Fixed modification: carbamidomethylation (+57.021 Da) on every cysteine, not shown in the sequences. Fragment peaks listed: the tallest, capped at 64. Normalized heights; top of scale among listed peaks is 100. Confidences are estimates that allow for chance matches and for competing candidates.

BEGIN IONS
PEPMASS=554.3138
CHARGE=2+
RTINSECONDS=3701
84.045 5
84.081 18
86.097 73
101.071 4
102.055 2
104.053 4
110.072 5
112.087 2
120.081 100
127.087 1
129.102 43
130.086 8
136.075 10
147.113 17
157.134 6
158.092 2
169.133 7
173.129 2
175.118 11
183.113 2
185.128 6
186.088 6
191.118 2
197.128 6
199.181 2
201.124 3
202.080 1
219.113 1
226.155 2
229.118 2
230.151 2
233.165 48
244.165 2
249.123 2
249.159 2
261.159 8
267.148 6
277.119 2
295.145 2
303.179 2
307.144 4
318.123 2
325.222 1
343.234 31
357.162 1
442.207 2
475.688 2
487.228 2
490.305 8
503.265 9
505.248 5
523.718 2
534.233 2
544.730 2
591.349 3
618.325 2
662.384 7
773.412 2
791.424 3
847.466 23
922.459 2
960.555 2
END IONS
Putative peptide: FLGQATFPVK
Reliability: 99%
Next best: n/a
Mods: none
Formula: C54H82N12O13
Error: +0.6 ppm
Explained intensity: 78%
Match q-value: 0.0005
Neutral mass: 1106.613 Da
Residues whose order the peaks leave open: G3-Q4, P8-V9
Ion assignments:
147.11 y1
343.23 y3
490.31 y4
591.35 y5
662.38 y6
847.47 y8
960.56 y9
261.16 b2
618.33 b6
129.10 y1-H2O
130.09 y1-NH3
325.22 y3-H2O
773.41 y7-NH3
233.17 a2
158.09 int GQ-CO
169.13 int PV-CO
186.09 int GQ
197.13 int PV
249.12 int TF
84.05 immonium Q-NH3
84.08 immonium K-NH3
86.10 immonium L/I
101.07 immonium Q
120.08 immonium F

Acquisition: The sample originates from Dreissena polymorpha. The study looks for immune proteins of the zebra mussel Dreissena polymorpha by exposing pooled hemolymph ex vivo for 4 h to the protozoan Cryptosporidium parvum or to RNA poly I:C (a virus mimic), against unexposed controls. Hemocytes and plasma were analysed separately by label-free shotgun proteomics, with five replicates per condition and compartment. Digest: trypsin. These spectra were measured on Q Exactive HF.